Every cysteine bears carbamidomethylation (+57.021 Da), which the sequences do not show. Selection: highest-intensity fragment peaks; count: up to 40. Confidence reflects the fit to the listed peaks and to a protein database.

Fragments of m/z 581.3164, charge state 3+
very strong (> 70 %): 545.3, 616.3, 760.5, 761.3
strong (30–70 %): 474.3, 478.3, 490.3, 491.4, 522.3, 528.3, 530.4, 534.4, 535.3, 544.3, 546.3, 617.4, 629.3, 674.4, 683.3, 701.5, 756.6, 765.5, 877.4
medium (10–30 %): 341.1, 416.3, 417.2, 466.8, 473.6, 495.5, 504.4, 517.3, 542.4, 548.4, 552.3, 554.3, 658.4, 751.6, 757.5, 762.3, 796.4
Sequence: IVDEILLNASDNIANK
Conf.: high
Lower-ranked matches: n/a
PTMs: none
Elemental formula: C75H128N20O27
Calculated monoisotopic mass: 1740.9258 Da
Mass error: +0.9 ppm
Matched intensity: 24%
Measured neutral mass: 1740.927 Da
Order not fixed by the main ion series: I1-V2, D3-L6, N8-A9, D11-K16
Identified fragments:
761.3,y7
683.3,b6
530.4,y10++
674.4,y6
765.5,y14++
796.4,b7
473.6,y9++
762.3,y7 isotope
552.3,b5-H2O
542.4,y5-NH3 or a5

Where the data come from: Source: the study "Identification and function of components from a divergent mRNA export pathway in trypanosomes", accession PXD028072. The sample comes from Trypanosoma cruzi Dm28c. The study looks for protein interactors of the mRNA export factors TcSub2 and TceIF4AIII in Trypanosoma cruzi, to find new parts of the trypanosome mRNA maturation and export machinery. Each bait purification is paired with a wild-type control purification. The peptides come from proteins digested with trypsin. Tandem mass spectra were obtained on LTQ Orbitrap XL ETD. Fragment tolerance: 0.5 m/z.